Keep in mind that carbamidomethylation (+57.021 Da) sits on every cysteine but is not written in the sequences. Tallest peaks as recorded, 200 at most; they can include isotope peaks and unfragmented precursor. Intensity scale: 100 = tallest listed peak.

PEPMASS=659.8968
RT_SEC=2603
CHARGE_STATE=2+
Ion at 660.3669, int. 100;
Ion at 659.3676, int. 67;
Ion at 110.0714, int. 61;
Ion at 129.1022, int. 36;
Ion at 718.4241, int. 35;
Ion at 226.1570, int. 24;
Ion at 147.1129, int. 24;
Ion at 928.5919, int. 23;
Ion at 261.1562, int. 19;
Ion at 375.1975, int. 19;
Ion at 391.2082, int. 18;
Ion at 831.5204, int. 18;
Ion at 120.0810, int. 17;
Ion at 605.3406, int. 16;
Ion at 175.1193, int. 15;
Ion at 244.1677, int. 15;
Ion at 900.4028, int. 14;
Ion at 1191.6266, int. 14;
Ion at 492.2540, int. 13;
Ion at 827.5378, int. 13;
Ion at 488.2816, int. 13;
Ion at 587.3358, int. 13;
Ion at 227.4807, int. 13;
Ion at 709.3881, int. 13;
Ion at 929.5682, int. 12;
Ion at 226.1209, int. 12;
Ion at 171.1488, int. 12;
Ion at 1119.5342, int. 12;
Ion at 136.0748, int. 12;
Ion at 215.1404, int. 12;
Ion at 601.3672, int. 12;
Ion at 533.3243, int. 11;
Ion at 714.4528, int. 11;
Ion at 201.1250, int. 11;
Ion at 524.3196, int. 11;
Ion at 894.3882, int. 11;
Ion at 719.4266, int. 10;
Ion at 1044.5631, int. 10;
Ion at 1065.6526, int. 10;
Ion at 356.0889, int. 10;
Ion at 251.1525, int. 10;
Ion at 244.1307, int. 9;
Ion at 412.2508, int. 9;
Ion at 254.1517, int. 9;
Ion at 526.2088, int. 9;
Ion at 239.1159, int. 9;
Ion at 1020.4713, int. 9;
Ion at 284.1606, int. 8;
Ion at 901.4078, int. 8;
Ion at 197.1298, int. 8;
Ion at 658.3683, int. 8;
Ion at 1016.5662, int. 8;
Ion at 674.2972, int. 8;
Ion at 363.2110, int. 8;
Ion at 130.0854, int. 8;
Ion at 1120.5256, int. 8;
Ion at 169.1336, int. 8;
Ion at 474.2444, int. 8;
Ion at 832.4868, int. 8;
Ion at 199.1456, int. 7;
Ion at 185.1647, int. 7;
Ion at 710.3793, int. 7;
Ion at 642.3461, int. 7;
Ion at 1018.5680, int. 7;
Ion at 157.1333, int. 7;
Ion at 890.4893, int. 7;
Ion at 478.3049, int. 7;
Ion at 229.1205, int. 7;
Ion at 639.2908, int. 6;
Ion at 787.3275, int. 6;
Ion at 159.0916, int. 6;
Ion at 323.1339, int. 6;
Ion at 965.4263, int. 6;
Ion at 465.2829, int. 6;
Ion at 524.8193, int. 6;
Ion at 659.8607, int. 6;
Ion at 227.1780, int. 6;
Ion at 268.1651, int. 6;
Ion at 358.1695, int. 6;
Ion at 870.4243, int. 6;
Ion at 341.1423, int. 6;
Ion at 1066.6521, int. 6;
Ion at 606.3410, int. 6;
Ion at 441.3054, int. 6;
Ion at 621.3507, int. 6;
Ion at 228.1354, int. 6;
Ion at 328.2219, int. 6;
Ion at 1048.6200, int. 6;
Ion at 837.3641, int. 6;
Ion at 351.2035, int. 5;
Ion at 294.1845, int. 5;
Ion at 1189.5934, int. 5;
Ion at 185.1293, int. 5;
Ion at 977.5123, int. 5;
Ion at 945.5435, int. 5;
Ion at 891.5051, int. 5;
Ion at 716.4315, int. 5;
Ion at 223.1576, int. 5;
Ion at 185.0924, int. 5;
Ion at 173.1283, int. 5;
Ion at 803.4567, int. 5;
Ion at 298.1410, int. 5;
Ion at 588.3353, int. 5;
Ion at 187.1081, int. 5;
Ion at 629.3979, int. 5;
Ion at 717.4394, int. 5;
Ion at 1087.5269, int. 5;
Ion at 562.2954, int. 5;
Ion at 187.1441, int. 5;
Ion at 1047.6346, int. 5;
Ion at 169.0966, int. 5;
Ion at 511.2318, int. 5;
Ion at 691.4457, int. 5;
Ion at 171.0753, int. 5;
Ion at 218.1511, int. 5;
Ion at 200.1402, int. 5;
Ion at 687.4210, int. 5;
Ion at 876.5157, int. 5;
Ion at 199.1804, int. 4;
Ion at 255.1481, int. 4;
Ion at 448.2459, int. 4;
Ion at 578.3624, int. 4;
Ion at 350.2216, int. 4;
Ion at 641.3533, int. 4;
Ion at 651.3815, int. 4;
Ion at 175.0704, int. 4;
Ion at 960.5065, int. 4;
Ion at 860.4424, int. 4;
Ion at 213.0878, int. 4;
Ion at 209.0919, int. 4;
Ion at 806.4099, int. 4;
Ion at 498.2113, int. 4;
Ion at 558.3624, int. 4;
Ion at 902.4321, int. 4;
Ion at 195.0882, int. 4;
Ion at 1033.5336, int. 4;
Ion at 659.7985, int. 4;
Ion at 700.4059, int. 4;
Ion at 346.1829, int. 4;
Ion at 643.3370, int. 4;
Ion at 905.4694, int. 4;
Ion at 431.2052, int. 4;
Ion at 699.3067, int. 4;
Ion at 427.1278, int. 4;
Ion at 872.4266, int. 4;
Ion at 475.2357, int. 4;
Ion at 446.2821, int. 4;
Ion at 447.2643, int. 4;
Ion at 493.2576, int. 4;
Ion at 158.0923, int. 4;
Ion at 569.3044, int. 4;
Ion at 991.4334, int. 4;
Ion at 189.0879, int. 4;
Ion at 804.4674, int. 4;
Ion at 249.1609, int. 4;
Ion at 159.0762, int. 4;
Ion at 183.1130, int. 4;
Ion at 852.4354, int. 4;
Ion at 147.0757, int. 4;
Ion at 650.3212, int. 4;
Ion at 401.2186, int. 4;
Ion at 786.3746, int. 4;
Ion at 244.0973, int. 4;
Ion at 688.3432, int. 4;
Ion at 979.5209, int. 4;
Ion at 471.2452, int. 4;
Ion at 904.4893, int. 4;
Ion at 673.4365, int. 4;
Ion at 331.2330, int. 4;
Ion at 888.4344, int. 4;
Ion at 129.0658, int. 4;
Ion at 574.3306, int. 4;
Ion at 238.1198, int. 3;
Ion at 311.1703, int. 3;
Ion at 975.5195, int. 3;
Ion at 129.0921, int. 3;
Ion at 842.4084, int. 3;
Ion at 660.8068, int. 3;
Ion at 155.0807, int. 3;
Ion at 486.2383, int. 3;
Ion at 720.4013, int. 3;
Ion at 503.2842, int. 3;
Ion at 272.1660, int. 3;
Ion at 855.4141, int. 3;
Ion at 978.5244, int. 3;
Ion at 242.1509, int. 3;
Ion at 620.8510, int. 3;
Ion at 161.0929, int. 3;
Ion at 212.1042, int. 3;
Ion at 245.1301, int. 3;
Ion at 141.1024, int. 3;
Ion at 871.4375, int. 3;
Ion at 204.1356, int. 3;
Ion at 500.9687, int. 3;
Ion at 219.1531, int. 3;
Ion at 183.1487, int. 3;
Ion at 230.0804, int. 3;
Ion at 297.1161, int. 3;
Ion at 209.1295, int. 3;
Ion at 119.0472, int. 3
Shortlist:
#1 (+26)-NLHTLILINNK [90%]
Modified residues: an acetaldehyde adduct on the N-terminus
Theoretical neutral mass: 1317.7769 Da
Error: +1.6 ppm
Matched intensity: 37%
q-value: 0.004
Protein: Decorin (DCN, P21793)
Location: 107-117
Taxon: Bos taurus
Neutral mass: 1317.779 Da
Fragment assignments: 147.1129 [y1], 261.1562 [y2], 375.1975 [y3], 488.2816 [y4], 601.3672 [y5], 714.4528 [y6], 827.5378 [y7], 928.5919 [y8], 1065.6526 [y9], 533.3243 [y9++], 254.1517 [b2], 391.2082 [b3], 492.2540 [b4], 605.3406 [b5], 718.4241 [b6], 831.5204 [b7], 129.1022 [y1-H2O], 130.0854 [y1-NH3], 244.1307 [y2-NH3], 358.1695 [y3-NH3], 1047.6346 [y9-H2O], 1048.6200 [y9-NH3], 524.3196 [y9-H2O++], 474.2444 [b4-H2O], 475.2357 [b4-NH3], 587.3358 [b5-H2O], 700.4059 [b6-H2O], 351.2035 [b6-NH3++], 226.1570 [a2], 363.2110 [a3], 651.3815 [prec-NH3++], 187.1441 [int(TL-CO)], 197.1298 [int(TL-H2O)], 200.1402 [int(IN-CO)], 215.1404 [int(TL)], 223.1576 [int(LH-CO)], 228.1354 [int(IN)], 239.1159 [int(HT)], 251.1525 [int(LH)], 328.2219 [int(TLI)], 441.3054 [int(TLIL)], 465.2829 [int(LHTL)], 110.0714 [immonium H], 493.2576 [b4 isotope], 524.8193 [y9-H2O++ isotope], 588.3353 [b5-H2O isotope], 606.3410 [b5 isotope], 719.4266 [b6 isotope], 1066.6521 [y9 isotope]

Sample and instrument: Sample organism: Bos taurus. Experimental condition: strain: Holstein; material: rumen epithelium. Proteolysis was carried out with trypsin. The instrument in this experiment was Q Exactive HF; ions were fragmented by HCD.